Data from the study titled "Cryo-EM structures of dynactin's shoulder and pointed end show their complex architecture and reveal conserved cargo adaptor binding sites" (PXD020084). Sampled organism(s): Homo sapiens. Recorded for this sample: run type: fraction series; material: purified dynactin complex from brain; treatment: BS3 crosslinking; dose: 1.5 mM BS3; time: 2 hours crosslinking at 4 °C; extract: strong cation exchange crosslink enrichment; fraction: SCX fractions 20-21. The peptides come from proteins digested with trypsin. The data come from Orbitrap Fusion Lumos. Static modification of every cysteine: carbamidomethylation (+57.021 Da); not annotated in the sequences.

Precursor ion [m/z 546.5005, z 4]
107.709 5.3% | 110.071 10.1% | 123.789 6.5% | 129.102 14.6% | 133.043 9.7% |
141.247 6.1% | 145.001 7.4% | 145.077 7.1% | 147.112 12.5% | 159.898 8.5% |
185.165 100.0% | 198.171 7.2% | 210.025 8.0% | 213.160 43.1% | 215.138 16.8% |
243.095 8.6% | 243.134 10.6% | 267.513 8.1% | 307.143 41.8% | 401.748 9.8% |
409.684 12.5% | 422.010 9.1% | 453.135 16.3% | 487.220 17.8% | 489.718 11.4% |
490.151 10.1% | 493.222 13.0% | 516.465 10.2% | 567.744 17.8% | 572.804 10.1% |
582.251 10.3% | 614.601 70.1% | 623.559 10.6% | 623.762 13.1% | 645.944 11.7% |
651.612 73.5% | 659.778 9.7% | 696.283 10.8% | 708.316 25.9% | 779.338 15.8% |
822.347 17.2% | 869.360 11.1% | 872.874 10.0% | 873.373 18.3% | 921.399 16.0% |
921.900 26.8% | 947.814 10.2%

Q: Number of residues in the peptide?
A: Length: 19 residues.

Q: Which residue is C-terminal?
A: Lysine (K)

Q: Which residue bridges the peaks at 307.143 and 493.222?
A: The step is 186.079; tryptophan (W) has residue mass 186.079 and matches it.

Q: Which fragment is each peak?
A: y1 147.11 | y2 307.14 | y3 493.22 | y6 708.32 | y8²⁺ 487.22 | y11²⁺ 659.78 | y14²⁺ 822.35 | y15²⁺ 872.87 | y15³⁺ 582.25 | y16²⁺ 921.40 | y16³⁺ 614.60 | b2 213.16 | y1-H2O 129.10 | y7-H2O²⁺ 409.68 | a2 185.17 | LE-CO internal 215.14 | LE internal 243.13 | immonium H 110.07 | immonium C(cam) 133.04 | y15²⁺ iso1 873.37 | y16²⁺ iso1 921.90

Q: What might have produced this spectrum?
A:
- VLEPTSTHESEHQSGAWCK (very high)